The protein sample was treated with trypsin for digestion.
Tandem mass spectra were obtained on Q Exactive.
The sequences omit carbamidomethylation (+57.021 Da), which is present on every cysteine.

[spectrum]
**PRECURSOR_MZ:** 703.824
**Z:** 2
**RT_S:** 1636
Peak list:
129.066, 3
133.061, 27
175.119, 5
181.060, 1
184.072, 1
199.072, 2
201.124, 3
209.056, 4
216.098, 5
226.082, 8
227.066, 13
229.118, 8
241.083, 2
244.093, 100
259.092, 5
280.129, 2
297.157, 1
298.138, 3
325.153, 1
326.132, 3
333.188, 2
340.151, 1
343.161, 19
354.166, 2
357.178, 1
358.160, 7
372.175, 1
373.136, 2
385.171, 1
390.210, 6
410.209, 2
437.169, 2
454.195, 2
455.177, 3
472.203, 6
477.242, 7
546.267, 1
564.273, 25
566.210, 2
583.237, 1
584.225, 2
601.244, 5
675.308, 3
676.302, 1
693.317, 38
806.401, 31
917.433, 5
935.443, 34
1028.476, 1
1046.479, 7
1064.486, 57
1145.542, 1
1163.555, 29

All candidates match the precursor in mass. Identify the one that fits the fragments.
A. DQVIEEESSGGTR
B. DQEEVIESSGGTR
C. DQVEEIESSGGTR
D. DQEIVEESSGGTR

Option C.

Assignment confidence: 99%
Assignments:
175.119 y1 +R
333.188 y3 +GT
390.210 y4 +G
477.242 y5 +S
564.273 y6 +S
693.317 y7 +E
806.401 y8 +I
935.443 y9 +E
1064.486 y10 +E
1163.555 y11 +V
244.093 b2 +DQ
343.161 b3 +V
472.203 b4 +E
601.244 b5 +E
546.267 y6-H2O
675.308 y7-H2O
917.433 y9-H2O
1046.479 y10-H2O
1145.542 y11-H2O
226.082 b2-H2O
227.066 b2-NH3
325.153 b3-H2O
326.132 b3-NH3
454.195 b4-H2O
455.177 b4-NH3
583.237 b5-H2O
584.225 b5-NH3
216.098 a2
201.124 VE-CO internal
229.118 VE internal
241.083 EE-H2O internal
259.092 EE internal
340.151 VEE-H2O internal
354.166 EEI-H2O internal
357.178 QVE internal
358.160 VEE internal
372.175 EEI internal